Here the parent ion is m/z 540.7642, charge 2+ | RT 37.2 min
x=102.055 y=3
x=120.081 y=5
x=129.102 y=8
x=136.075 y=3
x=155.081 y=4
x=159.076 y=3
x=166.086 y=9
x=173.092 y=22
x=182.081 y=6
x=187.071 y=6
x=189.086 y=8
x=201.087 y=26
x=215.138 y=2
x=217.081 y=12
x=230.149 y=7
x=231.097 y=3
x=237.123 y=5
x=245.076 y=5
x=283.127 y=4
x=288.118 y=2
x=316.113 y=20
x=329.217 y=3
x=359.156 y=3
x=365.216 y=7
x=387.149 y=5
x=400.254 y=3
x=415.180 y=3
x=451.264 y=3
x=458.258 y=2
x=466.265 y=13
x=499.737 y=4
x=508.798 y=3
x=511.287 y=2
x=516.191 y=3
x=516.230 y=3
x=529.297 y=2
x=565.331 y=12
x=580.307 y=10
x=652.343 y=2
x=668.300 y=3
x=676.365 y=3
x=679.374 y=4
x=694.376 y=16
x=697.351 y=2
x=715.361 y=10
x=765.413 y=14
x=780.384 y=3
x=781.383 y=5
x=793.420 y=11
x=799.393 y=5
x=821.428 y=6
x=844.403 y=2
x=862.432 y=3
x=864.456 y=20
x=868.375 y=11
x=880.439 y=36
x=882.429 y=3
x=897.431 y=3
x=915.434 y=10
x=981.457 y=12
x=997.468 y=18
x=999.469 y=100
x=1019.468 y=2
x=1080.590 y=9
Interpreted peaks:
  166.086 y1
  237.123 y2
  365.216 y3
  466.265 y4
  565.331 y5
  694.376 y6
  765.413 y7
  880.439 y8
  201.087 b2
  316.113 b3
  387.149 b4
  516.191 b5
  844.403 b8
  915.434 b9
  676.365 y6-H2O
  862.432 y8-H2O
  897.431 b9-H2O
  173.092 a2
  288.118 a3
  359.156 a4
  329.217 internal VTK
  400.254 internal VTKA
  415.180 internal DAEV
  458.258 internal EVTK
  102.055 imm. E
  120.081 imm. F
Shortlist: {"AEDAEVTKAF": "99%"}
Mods: none
Calculated mass: 1079.5135 Da
From protein: Chromodomain-helicase-DNA-binding protein 7 (CHD7, Q9P2D1)
Species: Homo sapiens
Precursor neutral mass: 1079.514 Da
Likely interfering peptide: SEANVERLY, charge 2, m/z 540.77; its peaks: y1 182.081, b2 217.081, y3 451.264, y4 580.307, y5 679.374, y6 793.420, y7 864.456

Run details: The origin of the sample is Homo sapiens. Cells lysed, HLA-I complexes immunoprecipitated with W6/32, peptides acid-eluted, RP-HPLC fractionated (odd/even pools without beta2-microglobulin), label-free LC-MS/MS on Orbitrap Fusion Lumos with de novo sequencing. The sample: strain: C8166; material: T cell line cells; treatment: HIV-1 IIIB infection; extract: HLA class I-bound peptides (W6/32 immunoprecipitation). No enzymatic digestion preceded the measurement of these peptides. For these measurements the instrument was Orbitrap Fusion Lumos.